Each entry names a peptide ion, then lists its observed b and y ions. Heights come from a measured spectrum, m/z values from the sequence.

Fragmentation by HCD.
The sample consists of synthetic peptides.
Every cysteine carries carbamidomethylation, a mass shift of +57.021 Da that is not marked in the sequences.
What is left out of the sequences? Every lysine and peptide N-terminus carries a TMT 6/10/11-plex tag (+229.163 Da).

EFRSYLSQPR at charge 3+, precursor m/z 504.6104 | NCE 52
175.119/708 y1; 272.172/531 y2;
331.695/341 b3++; 359.213/999 b1;
375.211/190 b4++; 400.230/63 y3;
456.742/152 b5++; 487.262/430 y4;
506.281/291 b2; 513.284/38 b6++;
556.801/13 b7++; 577.309/25 y9++;
600.346/190 y5; 662.382/25 b3;
763.410/76 y6; 850.442/101 y7;
912.478/38 b5

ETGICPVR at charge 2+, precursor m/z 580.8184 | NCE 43
175.119/999 y1; 274.187/20 y2;
359.213/330 b1; 371.240/230 y3;
460.260/120 b2; 517.282/639 b3;
531.271/90 y4; 630.366/629 b4;
644.355/30 y5; 701.376/110 y6;
790.397/360 b5; 802.424/260 y7;
887.449/20 b6

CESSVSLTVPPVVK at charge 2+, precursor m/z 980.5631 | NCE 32
376.276/120 y1; 390.201/40 b1;
475.344/80 y2; 519.243/50 b2;
574.413/10 y3; 606.275/40 b3;
671.465/60 y4; 693.307/70 b4;
768.518/999 y5; 792.376/140 b5;
867.586/80 y6; 879.408/100 b6;
968.634/80 y7; 992.492/140 b7;
1081.718/30 y8; 1093.540/290 b8;
1168.750/100 y9; 1192.608/390 b9;
1267.819/20 y10; 1441.883/30 y12;
1584.850/20 b13

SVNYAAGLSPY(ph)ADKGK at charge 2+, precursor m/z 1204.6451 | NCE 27
317.202/80 b1; 376.276/210 y1;
416.271/250 b2; 433.297/200 y2;
530.314/200 b3; 693.377/220 b4;
764.414/450 b5; 790.555/999 y3;
835.451/619 b6; 858.460/140 y12++;
892.473/140 b7; 905.582/140 y4;
1005.557/769 b8; 1046.548/120 y15++;
1092.589/789 b9; 1316.702/629 y7;
1403.734/599 y8; 1573.839/270 y10;
1618.735/350 b13; 1644.876/360 y11

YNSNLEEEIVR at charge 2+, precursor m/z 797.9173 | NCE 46
175.119/999 y1; 274.187/180 y2;
387.271/180 y3; 393.234/370 b1;
507.276/310 b2; 516.314/190 y4;
594.308/240 b3; 645.357/130 y5;
708.351/679 b4; 821.435/160 b5;
950.478/200 b6; 1079.521/100 b7

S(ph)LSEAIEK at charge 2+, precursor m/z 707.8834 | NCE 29
376.276/999 y1; 397.169/799 b1;
505.318/689 y2; 510.253/90 b2;
597.285/40 b3; 618.402/460 y3;
689.440/749 y4; 726.327/260 b4;
797.364/200 b5; 818.482/300 y5;
905.514/559 y6; 910.448/120 b6;
1018.598/420 y7; 1039.491/140 b7

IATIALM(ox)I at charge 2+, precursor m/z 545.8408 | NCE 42
132.102/20 y1; 279.137/150 y2;
343.254/160 b1; 414.291/190 b2;
515.339/629 b3; 628.423/689 b4;
699.460/999 b5; 812.544/130 b6

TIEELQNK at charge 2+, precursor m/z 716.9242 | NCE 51
331.218/999 b1; 376.276/180 y1;
444.302/320 b2; 490.319/130 y2;
573.345/589 b3; 618.377/50 y3;
702.387/340 b4; 731.461/20 y4;
815.471/30 b5

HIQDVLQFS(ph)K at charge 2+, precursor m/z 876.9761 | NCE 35
367.229/999 b1; 376.276/549 y1;
608.372/240 b3; 723.399/809 b4;
822.467/240 b5; 935.551/230 b6;
1063.610/130 b7

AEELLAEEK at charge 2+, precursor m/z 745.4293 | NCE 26
301.207/420 b1; 376.276/879 y1;
430.250/500 b2; 505.318/739 y2;
559.292/589 b3; 634.361/500 y3;
672.377/669 b4; 705.398/999 y4;
785.461/829 b5; 818.482/619 y5;
856.498/430 b6; 931.566/420 y6;
985.540/430 b7; 1060.609/270 y7;
1114.583/400 b8; 1189.651/280 y8

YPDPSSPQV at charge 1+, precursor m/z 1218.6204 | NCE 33
246.145/10 y2; 343.198/210 y3;
393.234/350 b1; 430.230/40 y4;
490.286/20 b2; 605.313/999 b3;
614.314/130 y6; 702.366/10 b4;
789.398/80 b5; 826.394/150 y8;
876.430/130 b6; 1101.541/30 b8